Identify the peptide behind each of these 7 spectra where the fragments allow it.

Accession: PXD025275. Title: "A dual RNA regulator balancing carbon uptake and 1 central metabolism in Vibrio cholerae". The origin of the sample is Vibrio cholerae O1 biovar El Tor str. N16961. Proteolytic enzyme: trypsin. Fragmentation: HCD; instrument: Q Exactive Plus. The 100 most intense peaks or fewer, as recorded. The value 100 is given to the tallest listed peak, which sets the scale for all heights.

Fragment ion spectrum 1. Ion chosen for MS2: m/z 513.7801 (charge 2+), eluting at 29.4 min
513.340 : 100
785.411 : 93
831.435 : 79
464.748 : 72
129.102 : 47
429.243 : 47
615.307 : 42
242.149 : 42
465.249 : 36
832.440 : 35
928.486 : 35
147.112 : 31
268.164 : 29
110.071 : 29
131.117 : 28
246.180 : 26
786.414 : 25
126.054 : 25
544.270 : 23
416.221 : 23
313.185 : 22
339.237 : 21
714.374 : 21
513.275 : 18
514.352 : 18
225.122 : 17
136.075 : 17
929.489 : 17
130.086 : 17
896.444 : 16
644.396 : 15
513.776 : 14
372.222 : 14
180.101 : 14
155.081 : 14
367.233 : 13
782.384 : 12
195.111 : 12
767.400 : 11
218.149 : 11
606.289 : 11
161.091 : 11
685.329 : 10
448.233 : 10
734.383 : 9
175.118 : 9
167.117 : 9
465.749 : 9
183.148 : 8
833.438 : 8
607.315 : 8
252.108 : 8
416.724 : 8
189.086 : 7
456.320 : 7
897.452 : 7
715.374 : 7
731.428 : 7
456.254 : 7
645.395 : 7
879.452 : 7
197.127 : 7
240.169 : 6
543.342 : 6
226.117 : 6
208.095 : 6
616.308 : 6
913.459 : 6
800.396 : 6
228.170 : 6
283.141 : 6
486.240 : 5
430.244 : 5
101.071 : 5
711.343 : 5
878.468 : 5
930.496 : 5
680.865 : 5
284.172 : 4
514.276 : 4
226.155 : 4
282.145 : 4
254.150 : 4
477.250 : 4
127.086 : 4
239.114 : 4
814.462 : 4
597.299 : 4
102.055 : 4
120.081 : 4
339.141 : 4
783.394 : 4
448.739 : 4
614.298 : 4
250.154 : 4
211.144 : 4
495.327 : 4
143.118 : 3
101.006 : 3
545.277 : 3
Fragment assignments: 147.112 [y1 +K], 372.222 [y3 +PQ], 429.243 [y4 +G], 544.270 [y5 +N[Deamidated]], 615.307 [y6 +A], 714.374 [y7 +V], 785.411 [y8 +A], 242.149 [b2 +IQ], 313.185 [b3 +A], 129.102 [y1-H2O], 130.086 [y1-NH3], 896.444 [y9-NH3], 225.122 [b2-NH3], 734.383 [b8-H2O], 513.776 [p^2], 101.071 [imm Q], 430.244 [y4 isotope], 514.276 [p^2 isotope], 545.277 [y5 isotope], 616.308 [y6 isotope], 715.374 [y7 isotope], 786.414 [y8 isotope], 897.452 [y9-NH3 isotope]
Putative peptide: IQAVAN[Deamidated]GPQK - 0.99
Chemical formula: C44H75N13O15
Error: -4.8 ppm
Explained intensity: 34%
Taxon: Vibrio cholerae
Order not fixed by the main ion series: I1-Q2, P8-Q9

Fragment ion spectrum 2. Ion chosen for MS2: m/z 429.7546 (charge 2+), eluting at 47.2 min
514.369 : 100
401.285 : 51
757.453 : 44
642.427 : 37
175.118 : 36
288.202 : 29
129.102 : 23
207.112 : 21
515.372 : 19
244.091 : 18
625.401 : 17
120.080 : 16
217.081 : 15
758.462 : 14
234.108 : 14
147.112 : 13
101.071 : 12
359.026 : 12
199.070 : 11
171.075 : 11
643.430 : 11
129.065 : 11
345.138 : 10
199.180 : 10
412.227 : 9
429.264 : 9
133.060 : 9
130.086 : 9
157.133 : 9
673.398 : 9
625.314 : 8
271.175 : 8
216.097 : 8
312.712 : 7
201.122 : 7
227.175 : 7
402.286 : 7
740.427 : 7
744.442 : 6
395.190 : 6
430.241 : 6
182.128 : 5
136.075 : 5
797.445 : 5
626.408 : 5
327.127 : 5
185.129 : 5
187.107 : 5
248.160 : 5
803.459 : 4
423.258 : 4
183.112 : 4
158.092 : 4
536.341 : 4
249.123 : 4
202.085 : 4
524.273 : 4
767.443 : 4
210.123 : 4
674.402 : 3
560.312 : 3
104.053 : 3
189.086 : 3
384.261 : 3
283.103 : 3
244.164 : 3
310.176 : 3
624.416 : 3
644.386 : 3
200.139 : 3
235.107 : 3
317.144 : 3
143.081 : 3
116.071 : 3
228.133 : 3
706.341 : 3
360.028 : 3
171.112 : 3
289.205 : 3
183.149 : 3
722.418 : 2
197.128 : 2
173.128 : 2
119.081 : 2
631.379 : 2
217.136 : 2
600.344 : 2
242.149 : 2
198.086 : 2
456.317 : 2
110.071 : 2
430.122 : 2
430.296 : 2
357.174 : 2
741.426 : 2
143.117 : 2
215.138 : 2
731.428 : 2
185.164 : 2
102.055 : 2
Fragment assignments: 175.118 [y1 +R], 288.202 [y2 +I], 401.285 [y3 +L], 514.369 [y4 +L], 642.427 [y5 +Q], 757.453 [y6 +N[Deamidated]], 217.081 [b2 +TN[Deamidated]], 345.138 [b3 +Q], 158.092 [y1-NH3], 271.175 [y2-NH3], 384.261 [y3-NH3], 625.401 [y5-NH3], 740.427 [y6-NH3], 199.070 [b2-H2O], 327.127 [b3-H2O], 189.086 [a2], 317.144 [a3], 199.180 [int LL-CO], 216.097 [int N[Deamidated]Q-CO], 227.175 [int LL], 242.149 [int QL], 244.091 [int N[Deamidated]Q], 357.174 [int N[Deamidated]QL], 101.071 [imm Q], 289.205 [y2 isotope], 402.286 [y3 isotope], 515.372 [y4 isotope], 626.408 [y5-NH3 isotope], 643.430 [y5 isotope], 741.426 [y6-NH3 isotope], 758.462 [y6 isotope]
Putative peptide: TN[Deamidated]QLLIR - 0.99
Chemical formula: C37H67N11O12
Error: -2.8 ppm
Explained intensity: 58%
Taxon: Vibrio cholerae
Order not fixed by the main ion series: none

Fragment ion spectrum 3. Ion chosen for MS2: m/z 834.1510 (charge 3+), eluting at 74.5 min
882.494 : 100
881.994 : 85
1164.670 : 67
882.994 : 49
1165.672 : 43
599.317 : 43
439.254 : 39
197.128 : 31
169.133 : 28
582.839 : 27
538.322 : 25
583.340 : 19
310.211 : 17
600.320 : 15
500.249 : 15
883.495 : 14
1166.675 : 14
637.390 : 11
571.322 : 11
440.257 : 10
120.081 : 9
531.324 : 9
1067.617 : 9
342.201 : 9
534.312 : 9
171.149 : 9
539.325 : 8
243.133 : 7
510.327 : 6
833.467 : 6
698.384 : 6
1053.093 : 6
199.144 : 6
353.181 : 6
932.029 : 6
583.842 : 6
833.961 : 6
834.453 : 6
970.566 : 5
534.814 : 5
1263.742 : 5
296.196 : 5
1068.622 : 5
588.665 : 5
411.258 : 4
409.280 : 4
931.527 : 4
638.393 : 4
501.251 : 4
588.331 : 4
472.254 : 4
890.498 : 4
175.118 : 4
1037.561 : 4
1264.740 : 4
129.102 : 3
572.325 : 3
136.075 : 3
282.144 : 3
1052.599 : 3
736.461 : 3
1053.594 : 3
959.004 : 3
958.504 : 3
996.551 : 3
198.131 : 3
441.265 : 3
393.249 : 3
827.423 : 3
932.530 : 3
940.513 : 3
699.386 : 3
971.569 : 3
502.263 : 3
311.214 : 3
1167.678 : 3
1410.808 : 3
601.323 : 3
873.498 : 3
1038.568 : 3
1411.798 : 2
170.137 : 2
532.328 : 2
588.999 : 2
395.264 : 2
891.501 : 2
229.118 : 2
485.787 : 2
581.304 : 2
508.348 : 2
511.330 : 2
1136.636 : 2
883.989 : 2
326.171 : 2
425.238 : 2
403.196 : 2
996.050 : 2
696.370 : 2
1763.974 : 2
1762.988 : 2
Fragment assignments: 175.118 [y1 +R], 531.324 [y5], 970.566 [y9], 485.787 [y9^2], 1067.617 [y10 +P], 534.312 [y10^2], 1164.670 [y11 +P], 582.839 [y11^2], 1263.742 [y12 +V], 1410.808 [y13 +F], 1762.988 [y17], 881.994 [y17^2], 931.527 [y18^2 +V], 996.050 [y19^2 +E], 1052.599 [y20^2 +L], 199.144 [b2 +VV], 296.196 [b3 +P], 395.264 [b4 +V], 508.348 [b5 +L], 637.390 [b6 +E], 736.461 [b7 +V], 171.149 [a2], 169.133 [int VP-CO], 197.128 [int VP], 229.118 [int EV], 243.133 [int LE], 282.144 [int PPS], 310.211 [int PVL], 326.171 [int EVP], 342.201 [int VLE], 353.181 [int PPSA], 403.196 [int PSAF], 409.280 [int VPVL], 439.254 [int PVLE], 500.249 [int PPSAF], 502.263 [int PSAFV], 538.322 [int PVLEV], 599.317 [int PPSAFV], 120.081 [imm F], 170.137 [int VP-CO isotope], 198.131 [int VP isotope], 311.214 [int PVL isotope], 440.257 [int PVLE isotope], 501.251 [int PPSAF isotope], 532.328 [y5 isotope], 534.814 [y10^2 isotope], 539.325 [int PVLEV isotope], 583.340 [y11^2 isotope], 583.842 [y11^2 2nd isotope], 600.320 [int PPSAFV isotope], 601.323 [int PPSAFV 2nd isotope], 638.393 [b6 isotope], 882.494 [y17^2 isotope], 882.994 [y17^2 2nd isotope], 883.495 [y17^2 3rd isotope], 932.029 [y18^2 isotope], 932.530 [y18^2 2nd isotope], 971.569 [y9 isotope], 996.551 [y19^2 isotope], 1053.093 [y20^2 isotope], 1053.594 [y20^2 2nd isotope], 1068.622 [y10 isotope], 1165.672 [y11 isotope], 1166.675 [y11 2nd isotope], 1167.678 [y11 3rd isotope], 1264.740 [y12 isotope]
Putative peptide: VVPVLEVPPSAFVPPPKVDSAVVR with an M+2 precursor - 0.99
Chemical formula: C118H192N28O31
Explained intensity: 88%
Taxon: Vibrio cholerae
Order not fixed by the main ion series: P8-A11, P16-D19, S20-V23

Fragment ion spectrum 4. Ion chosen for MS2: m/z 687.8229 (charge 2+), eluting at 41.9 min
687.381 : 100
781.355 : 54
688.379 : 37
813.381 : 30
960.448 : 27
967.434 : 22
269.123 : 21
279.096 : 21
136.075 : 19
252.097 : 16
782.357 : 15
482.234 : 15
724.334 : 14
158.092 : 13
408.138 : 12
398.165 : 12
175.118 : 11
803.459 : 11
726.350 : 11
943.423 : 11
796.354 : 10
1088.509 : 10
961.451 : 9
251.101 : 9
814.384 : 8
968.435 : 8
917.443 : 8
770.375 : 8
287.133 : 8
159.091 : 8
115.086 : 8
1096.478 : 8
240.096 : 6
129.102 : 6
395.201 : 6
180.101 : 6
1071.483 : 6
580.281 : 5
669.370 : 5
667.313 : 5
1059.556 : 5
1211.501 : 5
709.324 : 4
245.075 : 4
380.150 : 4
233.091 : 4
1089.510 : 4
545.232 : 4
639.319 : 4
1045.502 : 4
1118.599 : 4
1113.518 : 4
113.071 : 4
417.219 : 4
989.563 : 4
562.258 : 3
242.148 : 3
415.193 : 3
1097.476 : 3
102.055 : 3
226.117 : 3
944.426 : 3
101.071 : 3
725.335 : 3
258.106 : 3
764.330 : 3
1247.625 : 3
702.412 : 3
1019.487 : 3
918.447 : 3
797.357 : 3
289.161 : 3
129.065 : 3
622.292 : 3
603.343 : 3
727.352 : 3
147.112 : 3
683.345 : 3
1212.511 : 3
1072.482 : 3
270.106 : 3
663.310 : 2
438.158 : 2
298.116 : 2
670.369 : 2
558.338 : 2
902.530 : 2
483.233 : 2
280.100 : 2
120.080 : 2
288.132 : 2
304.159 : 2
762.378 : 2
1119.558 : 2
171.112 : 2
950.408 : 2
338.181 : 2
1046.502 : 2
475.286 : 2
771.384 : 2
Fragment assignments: 147.112 [y1 +K], 663.310 [y6], 762.378 [y7 +V], 1113.518 [y10 +TSY], 1096.478 [b10], 129.102 [y1-H2O], 101.071 [imm Q], 102.055 [imm E], 136.075 [imm Y], 1097.476 [b10 isotope]
Putative peptide: LM[Oxidation]TSYVAGQEMK with an M+1 precursor - 0.60

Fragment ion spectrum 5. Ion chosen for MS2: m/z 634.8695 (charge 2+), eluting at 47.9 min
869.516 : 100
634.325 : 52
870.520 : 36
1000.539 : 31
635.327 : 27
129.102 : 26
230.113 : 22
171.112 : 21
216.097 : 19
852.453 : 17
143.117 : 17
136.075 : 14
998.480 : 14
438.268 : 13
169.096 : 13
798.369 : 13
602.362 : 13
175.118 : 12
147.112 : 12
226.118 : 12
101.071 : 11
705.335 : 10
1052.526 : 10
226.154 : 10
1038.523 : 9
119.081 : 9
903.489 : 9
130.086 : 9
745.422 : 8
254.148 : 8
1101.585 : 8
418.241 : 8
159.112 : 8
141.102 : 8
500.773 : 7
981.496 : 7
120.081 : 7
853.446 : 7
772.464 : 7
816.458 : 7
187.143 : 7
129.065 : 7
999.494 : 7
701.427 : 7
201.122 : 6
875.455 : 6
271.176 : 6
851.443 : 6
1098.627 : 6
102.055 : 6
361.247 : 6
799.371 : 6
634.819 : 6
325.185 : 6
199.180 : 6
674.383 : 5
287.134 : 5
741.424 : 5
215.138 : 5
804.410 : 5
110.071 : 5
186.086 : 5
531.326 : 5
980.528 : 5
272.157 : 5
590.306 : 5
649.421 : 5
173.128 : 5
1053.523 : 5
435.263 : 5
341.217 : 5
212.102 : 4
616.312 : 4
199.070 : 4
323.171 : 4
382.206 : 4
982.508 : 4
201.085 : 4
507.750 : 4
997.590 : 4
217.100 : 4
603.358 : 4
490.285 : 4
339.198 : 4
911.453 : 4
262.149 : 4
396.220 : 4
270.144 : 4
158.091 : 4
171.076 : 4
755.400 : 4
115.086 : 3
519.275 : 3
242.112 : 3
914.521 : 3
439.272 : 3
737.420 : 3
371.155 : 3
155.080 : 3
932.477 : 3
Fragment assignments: 175.118 [y1 +R], 262.149 [y2 +S], 418.241 [y4 +GV], 531.326 [y5 +I], 602.362 [y6 +A], 701.427 [y7 +V], 772.464 [y8 +A], 869.516 [y9 +P], 435.263 [y9^2], 997.590 [y10 +Q], 1098.627 [y11 +T], 171.112 [b2 +AV], 272.157 [b3 +T], 158.091 [y1-NH3], 490.285 [y10-H2O^2], 254.148 [b3-H2O], 382.206 [b4-H2O], 143.117 [a2], 341.217 [int VAIG], 396.220 [int QPAV], 101.071 [imm Q], 870.520 [y9 isotope]
Putative peptide: AVTQPAVAIGVSR - 0.99
Chemical formula: C55H97N17O17
Error: -0.3 ppm
Explained intensity: 31%
Taxon: Vibrio cholerae
Order not fixed by the main ion series: A1-V2, G10-V11

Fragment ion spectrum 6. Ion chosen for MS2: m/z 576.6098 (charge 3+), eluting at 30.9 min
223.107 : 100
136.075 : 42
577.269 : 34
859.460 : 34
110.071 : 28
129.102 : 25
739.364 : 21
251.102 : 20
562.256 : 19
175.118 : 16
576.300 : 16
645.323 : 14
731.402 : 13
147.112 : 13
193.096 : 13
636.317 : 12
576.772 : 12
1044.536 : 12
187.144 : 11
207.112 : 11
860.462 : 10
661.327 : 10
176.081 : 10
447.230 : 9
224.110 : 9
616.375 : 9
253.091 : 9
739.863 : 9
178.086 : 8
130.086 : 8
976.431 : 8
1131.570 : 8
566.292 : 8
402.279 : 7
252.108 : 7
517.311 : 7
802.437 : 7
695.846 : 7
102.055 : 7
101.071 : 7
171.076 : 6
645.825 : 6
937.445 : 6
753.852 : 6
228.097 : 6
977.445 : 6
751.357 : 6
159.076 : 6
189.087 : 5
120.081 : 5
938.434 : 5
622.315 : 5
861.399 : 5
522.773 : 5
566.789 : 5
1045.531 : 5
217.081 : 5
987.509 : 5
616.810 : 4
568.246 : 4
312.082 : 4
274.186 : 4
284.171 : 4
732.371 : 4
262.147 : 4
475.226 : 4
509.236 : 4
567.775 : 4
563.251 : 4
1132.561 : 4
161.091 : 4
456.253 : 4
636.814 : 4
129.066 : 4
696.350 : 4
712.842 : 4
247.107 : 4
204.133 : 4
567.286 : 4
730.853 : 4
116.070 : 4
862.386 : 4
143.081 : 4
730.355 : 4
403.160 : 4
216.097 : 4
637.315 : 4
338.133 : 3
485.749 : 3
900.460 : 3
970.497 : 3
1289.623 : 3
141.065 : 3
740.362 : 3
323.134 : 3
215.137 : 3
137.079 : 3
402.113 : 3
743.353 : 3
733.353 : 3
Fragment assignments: 175.118 [y1 +R], 274.186 [y2 +V], 402.279 [y3 +K], 517.311 [y4 +D], 616.375 [y5 +V], 731.402 [y6 +D], 802.437 [y7 +A], 859.460 [y8 +G], 987.509 [y9 +Q], 1044.536 [y10 +G], 522.773 [y10^2], 1131.570 [y11 +S], 566.292 [y11^2], 616.810 [y12^2 +T], 645.323 [y13^2 +G], 695.846 [y14^2 +T], 739.364 [y15^2 +S], 251.102 [b2 +SY], 338.133 [b3 +S], 970.497 [y9-NH3], 485.749 [y9-NH3^2], 636.317 [y13-H2O^2], 730.355 [y15-H2O^2], 730.853 [y15-NH3^2], 223.107 [a2], 129.066 [int GA], 141.065 [int TG-H2O], 159.076 [int TG], 161.091 [int ST-CO], 171.076 [int ST-H2O], 189.087 [int ST], 101.071 [imm Q], 136.075 [imm Y], 137.079 [imm Y isotope], 224.110 [a2 isotope], 252.108 [b2 isotope], 566.789 [y11^2 isotope], 567.286 [y11^2 2nd isotope], 636.814 [y13-H2O^2 isotope], 637.315 [y13-H2O^2 2nd isotope], 645.825 [y13^2 isotope], 696.350 [y14^2 isotope], 739.863 [y15^2 isotope], 740.362 [y15^2 2nd isotope], 860.462 [y8 isotope], 1045.531 [y10 isotope]
Putative peptide: SYSTGTSGQGADVDKVR - 0.99
Chemical formula: C70H114N22O29
Error: -2.7 ppm
Explained intensity: 54%
Taxon: Vibrio cholerae
Order not fixed by the main ion series: S1-Y2

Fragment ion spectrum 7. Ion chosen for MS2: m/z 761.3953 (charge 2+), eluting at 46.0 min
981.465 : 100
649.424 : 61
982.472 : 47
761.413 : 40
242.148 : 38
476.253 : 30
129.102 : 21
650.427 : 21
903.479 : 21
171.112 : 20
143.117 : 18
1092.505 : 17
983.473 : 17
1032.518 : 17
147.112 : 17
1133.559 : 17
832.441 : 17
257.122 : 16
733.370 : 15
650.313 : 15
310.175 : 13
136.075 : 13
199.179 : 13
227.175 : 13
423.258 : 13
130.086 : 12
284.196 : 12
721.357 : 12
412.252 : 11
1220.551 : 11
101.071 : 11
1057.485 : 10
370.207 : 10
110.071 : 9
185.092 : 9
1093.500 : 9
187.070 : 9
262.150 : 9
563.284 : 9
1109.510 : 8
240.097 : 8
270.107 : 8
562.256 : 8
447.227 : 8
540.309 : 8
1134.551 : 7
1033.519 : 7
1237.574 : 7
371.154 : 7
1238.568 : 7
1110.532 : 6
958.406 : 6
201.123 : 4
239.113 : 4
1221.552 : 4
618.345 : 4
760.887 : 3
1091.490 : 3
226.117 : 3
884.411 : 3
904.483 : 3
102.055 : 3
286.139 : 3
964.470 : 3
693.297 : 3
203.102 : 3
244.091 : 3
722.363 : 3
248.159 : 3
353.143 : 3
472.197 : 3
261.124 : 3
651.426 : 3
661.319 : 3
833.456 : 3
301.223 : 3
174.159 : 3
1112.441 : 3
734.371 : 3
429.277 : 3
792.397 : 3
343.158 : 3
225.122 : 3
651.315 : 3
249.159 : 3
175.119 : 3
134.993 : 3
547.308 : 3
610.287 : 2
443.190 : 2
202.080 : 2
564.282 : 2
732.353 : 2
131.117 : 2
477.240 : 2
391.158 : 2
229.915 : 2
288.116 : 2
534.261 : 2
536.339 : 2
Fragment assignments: 147.112 [y1 +K], 248.159 [y2 +T], 476.253 [y4 +PM], 563.284 [y5 +S], 650.313 [y6 +S], 721.357 [y7 +A], 884.411 [y8 +Y], 981.465 [y9 +P], 1109.510 [y10 +Q], 1237.574 [y11 +Q], 171.112 [b2 +AV], 284.196 [b3 +I], 412.252 [b4 +Q], 540.309 [b5 +Q], 129.102 [y1-H2O], 130.086 [y1-NH3], 1092.505 [y10-NH3], 1220.551 [y11-NH3], 610.287 [y11-H2O^2], 143.117 [a2], 760.887 [p^2], 343.158 [int ASSP], 370.207 [int IQQ], 101.071 [imm Q], 136.075 [imm Y], 564.282 [y5 isotope], 651.315 [y6 isotope], 722.363 [y7 isotope], 982.472 [y9 isotope], 983.473 [y9 2nd isotope], 1093.500 [y10-NH3 isotope], 1221.552 [y11-NH3 isotope], 1238.568 [y11 isotope]
Putative peptide: AVIQQPYASSPMTK with an M+1 precursor - 0.99
Chemical formula: C67H109N17O21S
Explained intensity: 47%
Taxon: Vibrio cholerae
Order not fixed by the main ion series: A1-V2, P11-M12